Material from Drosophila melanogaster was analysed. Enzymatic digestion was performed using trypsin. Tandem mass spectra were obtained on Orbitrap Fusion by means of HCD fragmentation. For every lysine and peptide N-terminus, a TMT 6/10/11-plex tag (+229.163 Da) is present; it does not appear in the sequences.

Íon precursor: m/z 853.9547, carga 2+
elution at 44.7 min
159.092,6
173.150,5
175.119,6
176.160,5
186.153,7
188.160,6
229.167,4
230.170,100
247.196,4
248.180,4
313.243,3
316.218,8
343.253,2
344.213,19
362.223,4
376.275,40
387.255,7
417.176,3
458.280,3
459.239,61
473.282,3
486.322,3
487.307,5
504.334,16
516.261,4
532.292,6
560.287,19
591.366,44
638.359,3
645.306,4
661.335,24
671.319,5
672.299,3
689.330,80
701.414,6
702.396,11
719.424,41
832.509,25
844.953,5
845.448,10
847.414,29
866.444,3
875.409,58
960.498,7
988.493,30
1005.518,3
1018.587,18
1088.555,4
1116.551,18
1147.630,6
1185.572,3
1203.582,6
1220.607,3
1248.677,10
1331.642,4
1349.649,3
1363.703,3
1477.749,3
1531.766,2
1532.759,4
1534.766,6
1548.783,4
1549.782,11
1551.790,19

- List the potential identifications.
  NDTEWIQSQK (90%)

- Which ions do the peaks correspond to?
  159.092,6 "Imm-W"
173.150,5 "?"
175.119,6 "?"
176.160,5 "?"
186.153,7 "?"
188.160,6 "?"
229.167,4 "?"
230.170,100 "tag ion"
247.196,4 "?"
248.180,4 "?"
313.243,3 "?"
316.218,8 "a1"
343.253,2 "?"
344.213,19 "b1"
362.223,4 "?"
376.275,40 "y1"
387.255,7 "?"
417.176,3 "internal TEW"
458.280,3 "?"
459.239,61 "b2"
473.282,3 "?"
486.322,3 "y2-H2O"
487.307,5 "y2-NH3"
504.334,16 "y2"
516.261,4 "?"
532.292,6 "a3"
560.287,19 "b3"
591.366,44 "y3"
638.359,3 "?"
645.306,4 "?"
661.335,24 "a4"
671.319,5 "b4-H2O"
672.299,3 "b4-NH3"
689.330,80 "b4"
701.414,6 "y4-H2O"
702.396,11 "y4-NH3"
719.424,41 "y4"
832.509,25 "y5"
844.953,5 "prec-H2O++"
845.448,10 "prec-NH3++"
847.414,29 "a5"
866.444,3 "?"
875.409,58 "b5"
960.498,7 "a6"
988.493,30 "b6"
1005.518,3 "?"
1018.587,18 "y6"
1088.555,4 "a7"
1116.551,18 "b7"
1147.630,6 "y7"
1185.572,3 "b8-H2O"
1203.582,6 "b8"
1220.607,3 "?"
1248.677,10 "y8"
1331.642,4 "b9"
1349.649,3 "?"
1363.703,3 "y9"
1477.749,3 "?"
1531.766,2 "?"
1532.759,4 "?"
1534.766,6 "?"
1548.783,4 "?"
1549.782,11 "?"
1551.790,19 "?"

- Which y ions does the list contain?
  y1, y2, y3, y4, y5, y6, y7, y8 and y9.

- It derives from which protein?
  Ductus ejaculatorius peptide 99B (Dup99B, P81160), residues 25 to 34.